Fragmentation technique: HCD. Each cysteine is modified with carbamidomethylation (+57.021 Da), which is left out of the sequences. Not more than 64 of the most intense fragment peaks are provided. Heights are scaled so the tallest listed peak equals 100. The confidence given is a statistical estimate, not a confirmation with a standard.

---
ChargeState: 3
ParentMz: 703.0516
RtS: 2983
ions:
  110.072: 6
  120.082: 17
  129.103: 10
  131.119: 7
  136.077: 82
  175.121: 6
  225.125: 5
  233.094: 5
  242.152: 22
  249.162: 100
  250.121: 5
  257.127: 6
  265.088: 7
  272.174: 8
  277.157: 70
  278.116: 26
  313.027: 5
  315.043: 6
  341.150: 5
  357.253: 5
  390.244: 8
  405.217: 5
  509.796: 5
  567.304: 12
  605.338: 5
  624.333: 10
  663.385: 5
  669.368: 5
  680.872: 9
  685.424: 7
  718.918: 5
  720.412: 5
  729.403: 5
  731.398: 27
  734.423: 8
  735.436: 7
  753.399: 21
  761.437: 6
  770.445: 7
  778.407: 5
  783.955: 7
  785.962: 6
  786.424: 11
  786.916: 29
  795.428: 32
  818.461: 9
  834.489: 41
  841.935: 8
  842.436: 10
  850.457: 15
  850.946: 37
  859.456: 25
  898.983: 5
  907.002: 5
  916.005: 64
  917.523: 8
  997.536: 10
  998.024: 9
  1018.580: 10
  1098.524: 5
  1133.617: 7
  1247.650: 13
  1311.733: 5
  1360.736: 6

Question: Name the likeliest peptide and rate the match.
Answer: LYLQQTLNDTVGRKIVMD (near certain)

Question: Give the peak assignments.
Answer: 136.077 Imm-Y, 242.152 int LQ, 249.162 a2, 257.127 int QQ, 265.088 y2, 277.157 b2, 390.244 b3, 405.217 int YLQ, 509.796 y9++, 567.304 y10++, 605.338 y5, 624.333 y11++, 680.872 y12++, 729.403 b6-H2O, 731.398 y13++, 761.437 y6, 786.424 y14-H2O++, 786.916 y14-NH3++, 795.428 y14++, 818.461 y7, 850.457 y15-H2O++, 850.946 y15-NH3++, 859.456 y15++, 907.002 y16-H2O++, 916.005 y16++, 917.523 y8, 997.536 y17++, 1018.580 y9, 1133.617 y10, 1247.650 y11, 1360.736 y12

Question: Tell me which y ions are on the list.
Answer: y2, y5, y6, y7, y8, y9, y10, y11, y12, y13, y14, y15, y16 and y17.

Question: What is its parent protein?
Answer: Hypoxia-inducible factor 1-alpha inhibitor (HIF1AN, Q9NWT6), residues 144 to 161.

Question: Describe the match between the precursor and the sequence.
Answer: The m/z calculates to 703.0454, so the error is +8.8 ppm.

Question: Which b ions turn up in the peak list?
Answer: b2 and b3.